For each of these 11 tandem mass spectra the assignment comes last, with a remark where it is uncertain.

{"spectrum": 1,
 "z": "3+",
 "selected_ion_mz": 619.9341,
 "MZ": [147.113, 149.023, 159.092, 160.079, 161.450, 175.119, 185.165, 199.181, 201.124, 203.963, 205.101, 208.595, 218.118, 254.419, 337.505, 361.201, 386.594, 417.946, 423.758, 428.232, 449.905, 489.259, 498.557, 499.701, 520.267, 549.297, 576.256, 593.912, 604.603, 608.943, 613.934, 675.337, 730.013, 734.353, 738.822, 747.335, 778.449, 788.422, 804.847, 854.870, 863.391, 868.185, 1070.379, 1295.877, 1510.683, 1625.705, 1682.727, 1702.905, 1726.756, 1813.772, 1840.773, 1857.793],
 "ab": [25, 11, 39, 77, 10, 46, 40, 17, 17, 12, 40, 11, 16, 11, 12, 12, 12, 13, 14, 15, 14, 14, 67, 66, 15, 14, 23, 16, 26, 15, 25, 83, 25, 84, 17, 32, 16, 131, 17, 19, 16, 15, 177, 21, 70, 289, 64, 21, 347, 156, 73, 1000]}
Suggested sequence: MTDQEAIQDLWQWR with a calcium ion in place of two protons (+37.947 Da) (unlocalised)
Certainty: highly likely, 90%
Next best: -
Source protein: Nucleophosmin (Npm1, Q61937)
Neutral mass: 1856.780 Da
Matched peaks: Imm-W at 159.092 | y(1) at 175.119 | a(2) at 205.101 | y(2) at 361.201 | int. LWQ at 428.232 | y(3) at 489.259 | y(13)^3+ at 576.256 | prec-H2O^3+ at 613.934 | y(4) at 675.337 | y(11)-NH3^2+ at 747.335 | y(5) at 788.422 | y(12)-NH3^2+ at 804.847 | y(13)-H2O^2+ at 854.870 | b(9) at 1070.379 | y(11) at 1510.683 | y(12) at 1625.705 | y(13) at 1726.756 | prec at 1857.793

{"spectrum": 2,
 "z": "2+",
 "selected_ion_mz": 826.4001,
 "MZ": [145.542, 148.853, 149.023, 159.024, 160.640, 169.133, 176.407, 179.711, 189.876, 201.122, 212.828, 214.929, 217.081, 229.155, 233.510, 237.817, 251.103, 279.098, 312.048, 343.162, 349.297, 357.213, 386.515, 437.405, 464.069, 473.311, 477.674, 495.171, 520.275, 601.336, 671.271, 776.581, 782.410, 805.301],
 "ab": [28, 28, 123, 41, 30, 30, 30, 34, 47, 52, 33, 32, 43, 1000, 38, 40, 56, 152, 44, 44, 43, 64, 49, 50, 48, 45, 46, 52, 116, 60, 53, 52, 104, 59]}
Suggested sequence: YDTDFYVLDKYPL
Certainty: about even, 60%
Next best: -
Neutral mass: 1650.786 Da
Matched peaks: int. DT at 217.081 | y(2) at 229.155 | a(2) at 251.103 | b(2) at 279.098 | int. LDK at 357.213 | b(4) at 495.171 | int. LDKY at 520.275 | b(6) at 805.301

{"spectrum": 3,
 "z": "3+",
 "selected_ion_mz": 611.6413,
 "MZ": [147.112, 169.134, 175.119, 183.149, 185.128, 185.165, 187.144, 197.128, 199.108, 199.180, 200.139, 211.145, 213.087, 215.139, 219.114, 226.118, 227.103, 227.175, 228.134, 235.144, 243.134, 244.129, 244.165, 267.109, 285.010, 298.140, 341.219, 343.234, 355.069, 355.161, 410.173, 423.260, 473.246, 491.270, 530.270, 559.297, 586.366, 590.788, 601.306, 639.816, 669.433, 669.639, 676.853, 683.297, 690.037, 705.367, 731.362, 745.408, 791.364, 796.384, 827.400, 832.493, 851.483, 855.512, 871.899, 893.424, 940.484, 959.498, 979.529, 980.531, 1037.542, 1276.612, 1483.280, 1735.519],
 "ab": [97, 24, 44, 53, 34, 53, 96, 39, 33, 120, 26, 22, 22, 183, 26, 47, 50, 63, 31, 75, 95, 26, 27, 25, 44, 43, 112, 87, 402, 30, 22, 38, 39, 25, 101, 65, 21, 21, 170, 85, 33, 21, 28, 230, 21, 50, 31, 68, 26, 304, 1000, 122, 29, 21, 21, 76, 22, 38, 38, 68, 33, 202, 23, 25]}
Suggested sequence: PGEAAGAELPLPEAGGPGSR
Certainty: highly likely, 90%
Next best: -
Error: -2.4 ppm
Source protein: NAC-alpha domain-containing protein 1 (Nacad, Q5SWP3)
Neutral mass: 1831.902 Da
Order not shown by the fragments: P1-A4, A5-E8, P12-E13, G16-S19
Matched peaks: y(1) at 175.119 | int. LP-CO at 183.149 | int. PE-CO at 199.108 | int. LP at 211.145 | int. EL-CO at 215.139 | int. PE at 227.103 | int. EL at 243.134 | int. PEA at 298.140 | b(4) at 355.161 | y(5) at 473.246 | y(6) at 530.270 | y(7) at 601.306 | b(8) at 683.297 | b(9) at 796.384 | y(9) at 827.400 | y(10) at 940.484 | y(11) at 1037.542

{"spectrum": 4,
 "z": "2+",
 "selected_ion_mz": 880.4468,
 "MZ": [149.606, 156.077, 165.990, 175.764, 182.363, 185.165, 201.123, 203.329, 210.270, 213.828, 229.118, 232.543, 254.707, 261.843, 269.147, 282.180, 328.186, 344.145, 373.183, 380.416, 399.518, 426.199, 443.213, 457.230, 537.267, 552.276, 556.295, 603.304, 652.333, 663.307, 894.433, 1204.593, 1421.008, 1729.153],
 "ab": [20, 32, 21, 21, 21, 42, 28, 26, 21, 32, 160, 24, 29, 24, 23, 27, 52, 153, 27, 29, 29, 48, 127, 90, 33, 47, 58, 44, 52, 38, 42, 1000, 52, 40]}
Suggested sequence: LDIDVPNVDVQGPELH
Certainty: highly likely, 90%
Next best: -
Error: +0.1 ppm
Source protein: AHNAK nucleoprotein (Ahnak, E9Q616)
Neutral mass: 1758.879 Da
Order not shown by the fragments: L1-D2, I3-D4, P6-V8, D9-Q11, G12-L15
Matched peaks: y(1) at 156.077 | a(2) at 201.123 | b(2) at 229.118 | int. IDV at 328.186 | int. DID at 344.145 | int. DVPN at 426.199 | int. DIDV at 443.213 | b(4) at 457.230 | y(5) at 552.276 | b(5) at 556.295 | y(12)^2+ at 652.333 | y(6)-NH3 at 663.307 | y(8) at 894.433 | y(11) at 1204.593

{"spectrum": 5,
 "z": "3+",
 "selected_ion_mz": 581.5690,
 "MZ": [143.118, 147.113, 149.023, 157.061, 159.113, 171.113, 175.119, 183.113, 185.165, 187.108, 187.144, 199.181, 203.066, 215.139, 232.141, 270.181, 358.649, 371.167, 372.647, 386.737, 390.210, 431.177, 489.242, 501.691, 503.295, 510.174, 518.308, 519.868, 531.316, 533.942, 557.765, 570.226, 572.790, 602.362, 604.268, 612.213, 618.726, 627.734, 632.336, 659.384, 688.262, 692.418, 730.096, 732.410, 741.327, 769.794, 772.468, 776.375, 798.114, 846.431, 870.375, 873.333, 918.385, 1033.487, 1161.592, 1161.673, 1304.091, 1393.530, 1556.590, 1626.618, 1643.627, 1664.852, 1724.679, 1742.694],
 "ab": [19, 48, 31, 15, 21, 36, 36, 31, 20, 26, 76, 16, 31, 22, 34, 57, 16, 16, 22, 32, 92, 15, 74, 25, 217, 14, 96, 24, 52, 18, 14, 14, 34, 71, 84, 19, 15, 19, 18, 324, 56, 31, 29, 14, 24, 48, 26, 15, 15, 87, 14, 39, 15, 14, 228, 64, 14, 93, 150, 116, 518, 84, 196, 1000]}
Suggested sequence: VSYGIGEEEHDQEGR with a calcium ion in place of two protons (+37.947 Da) (unlocalised)
Certainty: highly likely, 90%
Next best: -
Source protein: DNA repair nuclease/redox regulator APEX1 (Apex1, P28352)
Neutral mass: 1741.685 Da
Matched peaks: a(2) at 159.113 | y(1) at 175.119 | b(2) at 187.108 | y(2) at 232.141 | y(6)^2+ at 371.167 | y(4) at 489.242 | b(10)^2+ at 570.226 | y(5) at 604.268 | y(10)^2+ at 612.213 | b(11)-H2O^2+ at 618.726 | b(11)^2+ at 627.734 | y(12)-H2O^2+ at 688.262 | y(6) at 741.327 | y(13)-H2O^2+ at 769.794 | y(7) at 870.375 | b(8) at 873.333 | y(12) at 1393.530 | y(13) at 1556.590 | y(14) at 1643.627 | prec at 1742.694

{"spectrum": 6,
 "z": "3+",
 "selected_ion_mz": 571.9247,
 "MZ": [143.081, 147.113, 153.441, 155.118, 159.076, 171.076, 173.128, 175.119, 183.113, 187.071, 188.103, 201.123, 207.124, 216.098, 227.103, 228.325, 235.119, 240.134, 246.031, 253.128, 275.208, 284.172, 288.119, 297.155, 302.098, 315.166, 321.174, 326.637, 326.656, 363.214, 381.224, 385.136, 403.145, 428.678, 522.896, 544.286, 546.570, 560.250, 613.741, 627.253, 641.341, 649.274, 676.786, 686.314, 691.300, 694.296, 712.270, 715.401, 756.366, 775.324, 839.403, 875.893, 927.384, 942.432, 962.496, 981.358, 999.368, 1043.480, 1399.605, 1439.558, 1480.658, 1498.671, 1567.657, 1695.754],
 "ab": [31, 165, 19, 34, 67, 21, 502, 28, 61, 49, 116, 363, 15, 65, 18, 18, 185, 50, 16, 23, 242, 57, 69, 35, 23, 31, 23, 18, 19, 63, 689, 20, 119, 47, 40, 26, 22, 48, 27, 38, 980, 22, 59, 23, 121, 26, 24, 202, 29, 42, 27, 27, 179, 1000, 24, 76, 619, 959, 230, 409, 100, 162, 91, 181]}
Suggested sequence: unknown
Neutral mass: 1712.752 Da

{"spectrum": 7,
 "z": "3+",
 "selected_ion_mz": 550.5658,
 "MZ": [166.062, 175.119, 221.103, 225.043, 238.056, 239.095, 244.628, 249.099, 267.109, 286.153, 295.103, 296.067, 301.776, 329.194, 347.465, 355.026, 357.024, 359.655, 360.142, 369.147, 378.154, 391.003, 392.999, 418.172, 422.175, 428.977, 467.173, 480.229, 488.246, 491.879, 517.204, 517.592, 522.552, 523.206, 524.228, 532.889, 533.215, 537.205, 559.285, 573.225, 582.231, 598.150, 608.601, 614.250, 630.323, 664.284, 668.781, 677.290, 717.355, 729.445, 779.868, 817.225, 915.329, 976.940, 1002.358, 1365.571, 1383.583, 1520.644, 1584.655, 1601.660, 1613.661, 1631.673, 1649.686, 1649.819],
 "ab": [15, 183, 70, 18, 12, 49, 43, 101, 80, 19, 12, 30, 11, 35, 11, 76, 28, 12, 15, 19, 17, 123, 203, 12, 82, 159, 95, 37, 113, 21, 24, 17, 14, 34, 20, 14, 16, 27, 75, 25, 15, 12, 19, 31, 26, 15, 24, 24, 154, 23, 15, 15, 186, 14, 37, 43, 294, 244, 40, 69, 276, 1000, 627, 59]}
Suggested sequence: EHGVASQADSAAPSER plus a calcium ion in place of two protons (+37.947 Da), site not determined
Certainty: highly likely, 90%
Next best: -
Source protein: DnaJ homolog subfamily C member 2 (Dnajc2, P54103)
Neutral mass: 1648.676 Da
Matched peaks: y(1) at 175.119 | y(4)^2+ at 244.628 | b(2)-H2O at 249.099 | b(2) at 267.109 | y(2)-H2O at 286.153 | b(9)^2+ at 467.173 | y(4) at 488.246 | b(11)-H2O^2+ at 537.205 | y(5) at 559.285 | y(12)^2+ at 614.250 | y(6) at 630.323 | y(7) at 717.355 | b(9)-H2O at 915.329 | b(10)-H2O at 1002.358 | y(14)-H2O at 1365.571 | y(14) at 1383.583 | y(15) at 1520.644 | prec at 1649.686

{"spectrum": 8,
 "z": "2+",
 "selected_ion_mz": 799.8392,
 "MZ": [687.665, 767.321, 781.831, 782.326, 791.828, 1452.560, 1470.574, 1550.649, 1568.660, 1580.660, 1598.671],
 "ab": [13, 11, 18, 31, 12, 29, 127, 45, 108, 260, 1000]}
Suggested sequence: unidentified
Neutral mass: 1597.664 Da

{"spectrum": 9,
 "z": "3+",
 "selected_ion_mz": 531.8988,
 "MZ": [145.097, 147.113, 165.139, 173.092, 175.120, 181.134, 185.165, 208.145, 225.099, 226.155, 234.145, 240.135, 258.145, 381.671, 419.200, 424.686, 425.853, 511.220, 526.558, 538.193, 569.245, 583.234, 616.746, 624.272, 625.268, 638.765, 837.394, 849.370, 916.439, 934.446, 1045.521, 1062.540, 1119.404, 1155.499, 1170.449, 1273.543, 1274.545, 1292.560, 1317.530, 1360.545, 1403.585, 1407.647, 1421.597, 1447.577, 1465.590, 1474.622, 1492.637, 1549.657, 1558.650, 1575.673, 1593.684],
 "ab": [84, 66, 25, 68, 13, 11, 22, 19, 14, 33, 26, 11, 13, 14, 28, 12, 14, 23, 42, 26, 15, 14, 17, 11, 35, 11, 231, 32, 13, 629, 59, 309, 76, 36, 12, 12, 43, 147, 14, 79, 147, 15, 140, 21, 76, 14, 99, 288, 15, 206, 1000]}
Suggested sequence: TAEHEAAQQDLQSK with a calcium ion in place of two protons (+37.947 Da); the site is not settled
Certainty: highly likely, 90%
Next best: -
Source protein: Kinectin (Ktn1, Q61595)
Neutral mass: 1592.675 Da
Matched peaks: a(2) at 145.097 | y(1) at 147.113 | b(2) at 173.092 | y(2) at 234.145 | y(10)-H2O^2+ at 569.245 | b(11)^2+ at 616.746 | b(10) at 1119.404 | y(10) at 1155.499 | y(11)-H2O at 1274.545 | y(11) at 1292.560 | b(12) at 1360.545 | y(12)-H2O at 1403.585 | y(12) at 1421.597 | b(13) at 1447.577 | y(13)-H2O at 1474.622 | y(13) at 1492.637 | prec at 1593.684

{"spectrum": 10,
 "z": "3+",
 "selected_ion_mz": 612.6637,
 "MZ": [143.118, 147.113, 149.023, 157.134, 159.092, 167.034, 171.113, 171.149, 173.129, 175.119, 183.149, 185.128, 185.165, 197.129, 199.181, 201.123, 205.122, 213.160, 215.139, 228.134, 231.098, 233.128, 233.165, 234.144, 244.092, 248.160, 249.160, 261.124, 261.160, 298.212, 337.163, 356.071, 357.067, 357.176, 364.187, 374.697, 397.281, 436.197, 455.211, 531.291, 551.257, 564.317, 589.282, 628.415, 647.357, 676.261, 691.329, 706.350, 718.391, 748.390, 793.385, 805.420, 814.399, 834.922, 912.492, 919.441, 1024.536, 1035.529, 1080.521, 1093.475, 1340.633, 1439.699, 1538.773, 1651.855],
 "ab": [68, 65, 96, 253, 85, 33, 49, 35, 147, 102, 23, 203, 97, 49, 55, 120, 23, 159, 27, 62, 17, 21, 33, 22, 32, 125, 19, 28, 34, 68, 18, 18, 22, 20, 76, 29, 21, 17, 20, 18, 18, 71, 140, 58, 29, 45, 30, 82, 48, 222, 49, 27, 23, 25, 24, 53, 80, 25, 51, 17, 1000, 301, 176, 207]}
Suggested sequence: ALIVVPYAEGVIPDETK with a sodium ion in place of a proton (+21.982 Da); the site is not settled
Certainty: highly likely, 90%
Next best: -
Source protein: Serine and arginine-rich splicing factor 11 (Srsf11, E9Q6E5)
Neutral mass: 1834.969 Da
Matched peaks: y(1) at 147.113 | a(2) at 157.134 | b(2) at 185.128 | int. IV-CO at 185.165 | int. VP at 197.129 | int. IV at 213.160 | int. ET at 231.098 | int. PY-CO at 233.128 | y(2) at 248.160 | int. PY at 261.124 | b(3) at 298.212 | b(4) at 397.281 | int. IPDE at 455.211 | y(5) at 589.282 | y(10) at 1080.521 | y(12) at 1340.633 | y(13) at 1439.699 | y(14) at 1538.773 | y(15) at 1651.855

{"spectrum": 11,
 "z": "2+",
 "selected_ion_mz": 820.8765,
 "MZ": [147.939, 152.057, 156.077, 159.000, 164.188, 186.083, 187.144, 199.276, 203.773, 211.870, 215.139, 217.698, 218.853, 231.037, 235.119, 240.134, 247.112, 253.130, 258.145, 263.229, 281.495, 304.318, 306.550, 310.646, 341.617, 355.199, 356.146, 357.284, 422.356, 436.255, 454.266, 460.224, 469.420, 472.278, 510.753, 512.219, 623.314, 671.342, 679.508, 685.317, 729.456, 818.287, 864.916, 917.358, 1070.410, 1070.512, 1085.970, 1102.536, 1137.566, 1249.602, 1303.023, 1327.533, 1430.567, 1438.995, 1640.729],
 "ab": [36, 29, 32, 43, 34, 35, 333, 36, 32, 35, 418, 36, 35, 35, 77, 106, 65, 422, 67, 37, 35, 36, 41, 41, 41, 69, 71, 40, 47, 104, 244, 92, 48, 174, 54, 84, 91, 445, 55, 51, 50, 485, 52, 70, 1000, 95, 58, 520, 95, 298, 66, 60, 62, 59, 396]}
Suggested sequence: TLVSAVPEESEMDPH
Certainty: highly likely, 85%
Next best: -
Error: -0.9 ppm
Source protein: Dedicator of cytokinesis protein 7 (Dock7, Q8R1A4)
Neutral mass: 1639.738 Da
Order not shown by the fragments: T1-L2, V3-A5, P7-D13
Matched peaks: y(1) at 156.077 | a(2) at 187.144 | b(2) at 215.139 | y(2)-H2O at 235.119 | int. VSA-H2O at 240.134 | y(2) at 253.130 | int. VSA at 258.145 | int. SAVP at 355.199 | int. PEE at 356.146 | b(5)-H2O at 454.266 | b(5) at 472.278 | y(9) at 1070.410

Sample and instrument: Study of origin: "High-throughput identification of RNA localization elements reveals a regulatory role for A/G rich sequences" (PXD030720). The biological source of the sample is Mus musculus. Digestion: trypsin. Analysis was carried out on Q Exactive HF. The peak lists were processed by MaxQuant, which moves fragments of known charge to their 1+ m/z.